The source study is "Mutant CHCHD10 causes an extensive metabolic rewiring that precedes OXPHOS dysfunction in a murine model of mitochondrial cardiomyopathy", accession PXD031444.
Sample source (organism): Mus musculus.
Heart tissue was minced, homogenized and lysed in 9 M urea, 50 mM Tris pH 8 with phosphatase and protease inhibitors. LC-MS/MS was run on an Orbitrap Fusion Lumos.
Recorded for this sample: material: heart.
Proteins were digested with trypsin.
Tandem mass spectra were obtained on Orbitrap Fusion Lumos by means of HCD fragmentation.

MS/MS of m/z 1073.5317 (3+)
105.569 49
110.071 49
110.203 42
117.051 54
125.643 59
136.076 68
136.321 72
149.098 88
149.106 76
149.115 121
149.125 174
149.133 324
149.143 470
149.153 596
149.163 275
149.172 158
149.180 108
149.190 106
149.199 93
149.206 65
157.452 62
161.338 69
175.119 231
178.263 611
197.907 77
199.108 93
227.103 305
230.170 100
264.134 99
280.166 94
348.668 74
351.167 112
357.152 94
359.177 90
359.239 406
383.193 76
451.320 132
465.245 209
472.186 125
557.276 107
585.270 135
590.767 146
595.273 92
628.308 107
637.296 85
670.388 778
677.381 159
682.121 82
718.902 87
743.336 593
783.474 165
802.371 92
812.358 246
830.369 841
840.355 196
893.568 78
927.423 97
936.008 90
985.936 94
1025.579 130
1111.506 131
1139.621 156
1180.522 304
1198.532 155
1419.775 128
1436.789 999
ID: (+304.21)-C(+57.02)YDSPPSSPEMNIPSLNNQLPVDAIR
Confidence: high, 99%
Modifications: a TMTpro tag on the N-terminus and carbamidomethylation on C1 | Chemical formula: C132[13C]7H221N35[15N]2O46S2 | Error: +0.8 ppm | Intensity explained: 55% | Backbone bonds with an ion: 14 of 25 | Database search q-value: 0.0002 | Source protein: Protein PALS2 (Pals2, Q9JLB0) | Protein positions: 103-128 | Species: Mus musculus | Neutral mass: 3217.573 Da
Annotation:
y1 175.119
y3 359.239
y6 670.388
y7 783.474
y9 1025.579
y10 1139.621
y13 1436.789
y13^2+ 718.902
b1 465.245
b2 628.308
b3 743.336
b4 830.369
b5 927.423
b7 1111.506
b8 1198.532
b4-H2O 812.358
b8-H2O 1180.522
a4 802.371
internal PE-CO 199.108
internal PE 227.103
internal NNQ 357.152
internal MNI 359.177
internal PVDA 383.193
internal PEMN 472.186
internal PEMNI 585.270
internal PPSSPE 595.273
immonium Y 136.076